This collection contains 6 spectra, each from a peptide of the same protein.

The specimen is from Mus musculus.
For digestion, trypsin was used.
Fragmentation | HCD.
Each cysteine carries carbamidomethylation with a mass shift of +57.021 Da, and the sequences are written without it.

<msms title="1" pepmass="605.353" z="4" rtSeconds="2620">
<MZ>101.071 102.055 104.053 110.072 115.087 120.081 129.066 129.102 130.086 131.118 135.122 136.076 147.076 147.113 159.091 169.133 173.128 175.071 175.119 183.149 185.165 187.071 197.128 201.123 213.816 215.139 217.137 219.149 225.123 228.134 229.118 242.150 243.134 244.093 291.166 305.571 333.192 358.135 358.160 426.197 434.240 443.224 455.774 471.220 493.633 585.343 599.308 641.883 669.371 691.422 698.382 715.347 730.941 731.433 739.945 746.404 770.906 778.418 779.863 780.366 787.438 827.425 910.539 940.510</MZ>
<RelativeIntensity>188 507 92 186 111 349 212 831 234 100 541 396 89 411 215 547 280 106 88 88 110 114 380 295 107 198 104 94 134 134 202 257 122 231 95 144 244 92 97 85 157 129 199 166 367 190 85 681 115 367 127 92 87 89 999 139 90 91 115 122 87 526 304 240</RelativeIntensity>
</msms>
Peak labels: 101.071 = a2, 102.055 = imm. E, 129.066 = b2, 129.102 = y1-H2O, 130.086 = y1-NH3, 147.113 = y1, 159.091 = imm. W, 169.133 = int. PV-CO, 173.128 = int. TV-CO, 197.128 = int. PV, 201.123 = int. TV, 215.139 = int. EI-CO, 225.123 = int. EI-H2O, 228.134 = int. NI, 229.118 = int. VE, 243.134 = int. EI, 244.093 = b3, 333.192 = y2, 358.135 = b4, 434.240 = y3, 443.224 = a5, 471.220 = b5, 493.633 = y13^3, 585.343 = y10^2, 641.883 = y11^2, 691.422 = y12^2, 698.382 = b7, 730.941 = y13-H2O^2, 731.433 = y13-NH3^2, 739.945 = y13^2, 827.425 = b8, 910.539 = y16^2, 940.510 = b9
Rank 1: AGDNIKVEIPVLGRPKPTVTWK
Conf.: almost certain

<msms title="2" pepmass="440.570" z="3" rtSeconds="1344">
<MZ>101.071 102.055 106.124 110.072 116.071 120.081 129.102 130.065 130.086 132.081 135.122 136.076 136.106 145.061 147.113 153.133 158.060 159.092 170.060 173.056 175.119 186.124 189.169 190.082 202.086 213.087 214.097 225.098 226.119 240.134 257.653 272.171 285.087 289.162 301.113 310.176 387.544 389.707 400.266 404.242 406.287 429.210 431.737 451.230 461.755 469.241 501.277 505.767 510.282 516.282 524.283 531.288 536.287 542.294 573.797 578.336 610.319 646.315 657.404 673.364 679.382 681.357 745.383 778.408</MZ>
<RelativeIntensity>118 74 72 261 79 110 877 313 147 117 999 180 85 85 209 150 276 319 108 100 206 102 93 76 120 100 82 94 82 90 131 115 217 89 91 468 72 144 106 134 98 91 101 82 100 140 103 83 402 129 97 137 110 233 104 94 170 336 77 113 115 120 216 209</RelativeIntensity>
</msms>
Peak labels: 101.071 = imm. Q, 129.102 = y1-H2O, 130.086 = y1-NH3, 136.076 = imm. Y, 145.061 = a2, 147.113 = y1, 173.056 = b2, 226.119 = int. PAG, 301.113 = b3, 310.176 = y2, 389.707 = y7^2, 429.210 = b4, 469.241 = int. PAGKD, 505.767 = b10^2, 524.283 = b5-H2O, 542.294 = b5, 610.319 = y5, 681.357 = y6, 778.408 = y7
Rank 1: DGQKLPAGKDYK
Conf.: almost certain

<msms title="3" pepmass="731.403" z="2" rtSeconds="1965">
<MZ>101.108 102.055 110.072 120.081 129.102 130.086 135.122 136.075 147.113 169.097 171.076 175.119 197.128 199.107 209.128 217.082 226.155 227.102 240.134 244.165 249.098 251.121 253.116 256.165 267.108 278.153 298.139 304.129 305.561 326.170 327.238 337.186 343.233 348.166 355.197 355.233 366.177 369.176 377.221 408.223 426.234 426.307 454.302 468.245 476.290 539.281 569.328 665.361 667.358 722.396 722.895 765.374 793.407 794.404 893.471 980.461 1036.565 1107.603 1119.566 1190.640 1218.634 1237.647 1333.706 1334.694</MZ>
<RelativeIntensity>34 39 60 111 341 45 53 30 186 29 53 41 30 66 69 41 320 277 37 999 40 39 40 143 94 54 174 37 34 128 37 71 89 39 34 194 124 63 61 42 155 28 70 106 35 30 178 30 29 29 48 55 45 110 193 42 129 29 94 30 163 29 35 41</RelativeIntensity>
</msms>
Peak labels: 101.108 = a1, 102.055 = imm. E, 129.102 = y1-H2O, 130.086 = y1-NH3, 147.113 = y1, 169.097 = int. AP, 197.128 = int. VP, 199.107 = int. PE-CO, 209.128 = b2-NH3, 226.155 = b2, 227.102 = int. PE, 240.134 = int. APA, 244.165 = y2, 298.139 = int. PEA, 326.170 = int. EVP, 337.186 = b3-H2O, 343.233 = y3, 355.197 = b3, 369.176 = int. EAPA, 408.223 = b4-H2O, 426.234 = b4, 468.245 = int. PAAEV, 569.328 = y5, 665.361 = b7, 667.358 = y13^2, 722.396 = parent-H2O^2, 722.895 = parent-H2O^2 iso1, 794.404 = b8, 893.471 = b9, 1036.565 = y10, 1107.603 = y11, 1119.566 = b11, 1190.640 = a12, 1218.634 = b12, 1333.706 = y13
Rank 1: KPEAPAAEVPEVPK
Conf.: almost certain

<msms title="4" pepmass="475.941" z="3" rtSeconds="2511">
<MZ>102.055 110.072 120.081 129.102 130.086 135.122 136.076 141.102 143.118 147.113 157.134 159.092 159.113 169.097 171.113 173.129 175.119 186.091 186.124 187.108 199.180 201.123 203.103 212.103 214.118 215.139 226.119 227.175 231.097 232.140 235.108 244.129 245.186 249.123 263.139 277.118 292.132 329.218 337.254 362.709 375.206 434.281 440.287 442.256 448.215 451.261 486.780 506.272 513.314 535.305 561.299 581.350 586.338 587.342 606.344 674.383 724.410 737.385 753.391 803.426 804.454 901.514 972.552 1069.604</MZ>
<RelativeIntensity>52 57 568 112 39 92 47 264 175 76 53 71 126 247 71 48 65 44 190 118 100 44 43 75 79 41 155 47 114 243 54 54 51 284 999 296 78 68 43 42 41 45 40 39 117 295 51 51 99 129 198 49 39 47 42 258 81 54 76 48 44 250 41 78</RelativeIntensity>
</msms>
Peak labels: 102.055 = imm. E, 129.102 = y1-H2O, 130.086 = y1-NH3, 147.113 = y1, 159.092 = imm. W, 159.113 = a2, 169.097 = b2-H2O, 187.108 = b2, 226.119 = b3-H2O, 244.129 = b3, 440.287 = int. PTLK, 442.256 = y7-H2O^2, 451.261 = y7^2, 486.780 = y8^2, 535.305 = y9^2, 804.454 = y6, 901.514 = y7, 972.552 = y8, 1069.604 = y9
Rank 1: VSGIPAPTLKWEK
Conf.: almost certain

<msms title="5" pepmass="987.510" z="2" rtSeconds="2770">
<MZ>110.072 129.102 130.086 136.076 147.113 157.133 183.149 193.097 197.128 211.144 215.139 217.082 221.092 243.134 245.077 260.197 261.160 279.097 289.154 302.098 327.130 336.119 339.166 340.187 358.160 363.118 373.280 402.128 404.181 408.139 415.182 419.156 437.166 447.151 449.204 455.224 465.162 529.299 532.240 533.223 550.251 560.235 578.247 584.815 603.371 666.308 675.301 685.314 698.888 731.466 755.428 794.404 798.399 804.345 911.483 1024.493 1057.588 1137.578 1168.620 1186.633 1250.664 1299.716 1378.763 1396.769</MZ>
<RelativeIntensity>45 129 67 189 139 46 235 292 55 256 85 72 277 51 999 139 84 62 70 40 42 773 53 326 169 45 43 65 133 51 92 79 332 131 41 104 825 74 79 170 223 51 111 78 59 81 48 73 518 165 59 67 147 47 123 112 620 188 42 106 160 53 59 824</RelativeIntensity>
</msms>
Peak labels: 129.102 = y1-H2O, 130.086 = y1-NH3, 136.076 = imm. Y, 147.113 = y1, 183.149 = int. IP-CO, 193.097 = a2, 211.144 = int. IP, 215.139 = int. EI-CO, 217.082 = int. DE-CO, 221.092 = b2, 243.134 = int. EI, 245.077 = int. DE, 260.197 = y2, 279.097 = int. YD, 327.130 = int. PND, 336.119 = b3, 340.187 = int. EIP, 358.160 = int. DEI, 373.280 = y3, 408.139 = int. YDE, 437.166 = a4, 447.151 = b4-H2O, 455.224 = int. PNDK, 465.162 = b4, 529.299 = y9^2, 550.251 = a5, 560.235 = b5-H2O, 578.247 = b5, 584.815 = y10-H2O^2, 603.371 = y5, 666.308 = int. PLEPND, 675.301 = b6, 685.314 = int. PNDKTE, 698.888 = y12^2, 731.466 = y6, 755.428 = y13^2, 1057.588 = y9, 1168.620 = y10-H2O, 1186.633 = y10, 1299.716 = y11, 1378.763 = y12-H2O, 1396.769 = y12
Rank 1: GYDEIPLEPNDKTEILK
Conf.: almost certain

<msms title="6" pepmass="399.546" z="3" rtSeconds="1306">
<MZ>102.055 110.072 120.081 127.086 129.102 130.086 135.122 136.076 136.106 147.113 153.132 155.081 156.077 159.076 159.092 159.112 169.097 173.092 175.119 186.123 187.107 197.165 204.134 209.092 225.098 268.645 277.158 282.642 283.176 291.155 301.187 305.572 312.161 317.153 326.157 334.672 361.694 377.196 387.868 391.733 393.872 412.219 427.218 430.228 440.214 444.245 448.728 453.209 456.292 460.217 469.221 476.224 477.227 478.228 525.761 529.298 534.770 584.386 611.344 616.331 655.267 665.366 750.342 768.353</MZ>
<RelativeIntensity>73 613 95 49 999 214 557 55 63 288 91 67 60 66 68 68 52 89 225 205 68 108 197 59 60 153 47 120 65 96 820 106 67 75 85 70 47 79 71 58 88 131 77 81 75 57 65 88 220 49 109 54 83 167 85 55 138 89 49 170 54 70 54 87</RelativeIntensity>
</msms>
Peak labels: 102.055 = imm. E, 110.072 = imm. H, 127.086 = int. PG-CO, 129.102 = y1-H2O, 130.086 = y1-NH3, 147.113 = y1, 155.081 = int. PG, 186.123 = y2-H2O, 187.107 = y2-NH3, 204.134 = y2, 225.098 = int. HS, 282.642 = b5-NH3^2, 283.176 = y3-H2O, 291.155 = b5^2, 301.187 = y3, 326.157 = b6-NH3^2, 334.672 = b6^2, 377.196 = y7^2, 393.872 = parent-NH3^3, 412.219 = y4-H2O, 427.218 = b4-NH3, 430.228 = y4, 440.214 = b8-NH3^2, 444.245 = b4, 448.728 = b8^2, 453.209 = int. LSDH, 469.221 = y9-H2O^2, 478.228 = y9^2, 525.761 = b10^2, 529.298 = y5, 534.770 = y10^2, 616.331 = y6
Rank 1: KLSDHSVEPGK
Conf.: almost certain

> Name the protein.
Titin (Ttn, A2ASS6).